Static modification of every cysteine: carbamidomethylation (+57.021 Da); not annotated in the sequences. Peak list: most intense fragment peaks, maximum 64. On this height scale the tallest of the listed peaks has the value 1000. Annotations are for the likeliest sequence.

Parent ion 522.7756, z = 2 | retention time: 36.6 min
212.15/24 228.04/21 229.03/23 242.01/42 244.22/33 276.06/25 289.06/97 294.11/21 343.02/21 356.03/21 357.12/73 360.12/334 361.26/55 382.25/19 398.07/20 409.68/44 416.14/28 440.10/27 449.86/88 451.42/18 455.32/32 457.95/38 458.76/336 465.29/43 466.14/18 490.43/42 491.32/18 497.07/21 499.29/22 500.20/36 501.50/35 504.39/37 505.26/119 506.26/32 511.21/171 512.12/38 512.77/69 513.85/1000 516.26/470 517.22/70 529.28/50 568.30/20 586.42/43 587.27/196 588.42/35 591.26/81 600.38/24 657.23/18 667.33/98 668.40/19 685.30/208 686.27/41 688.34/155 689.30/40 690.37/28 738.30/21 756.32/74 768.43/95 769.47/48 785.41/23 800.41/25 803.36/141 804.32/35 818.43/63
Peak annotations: y2 +NR 289.06; y3 +A 360.12; y5 +GV 516.26; y6 +A 587.27; y7 +T 688.34; y8 +D 803.36; y9 2+ +L 458.76; b3 +GAL 242.01; b4 +D 357.12; b6 +TA 529.28; b8 +GV 685.30; b9 +A 756.32; y8-H2O 785.41; y9-H2O 2+ 449.86; b5-H2O 440.10; b6-H2O 511.21; b7-H2O 568.30; b8-H2O 667.33; b9-H2O 738.30; prec-H2O 2+ 513.85; y3 13C 361.26; b6-H2O 13C 512.12; y5 13C 517.22; y6 13C 588.42; b8-H2O 13C 668.40; b8 13C 686.27; y7 13C 689.30; y8 13C 804.32
Best hit: GALDTAGVANR - near certain
Modified residues: none; Molecular formula: C42H73N15O16; Precursor mass error: +0.6 ppm; Intensity explained: 75%; Cleavages seen: 7 of 10; From protein: Small ribosomal subunit protein uS12 (rpsL, A0A7V9Z9X5); Residues: 113-123; Order not shown by the fragments: G1-A2, G7-V8, N10-R11

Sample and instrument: Derived from Thermaerobacillus caldiproteolyticus. Secreted proteases of a thermophilic deep-sea hydrothermal vent bacterium were surveyed to understand its role in organic nitrogen degradation. The strain was grown in casein medium and the culture supernatant proteome was analysed in a single run. The protein sample was treated with trypsin for digestion. MS instrument: LTQ Orbitrap Elite | fragmentation: CID. Fragment m/z values are accurate only to about 0.5.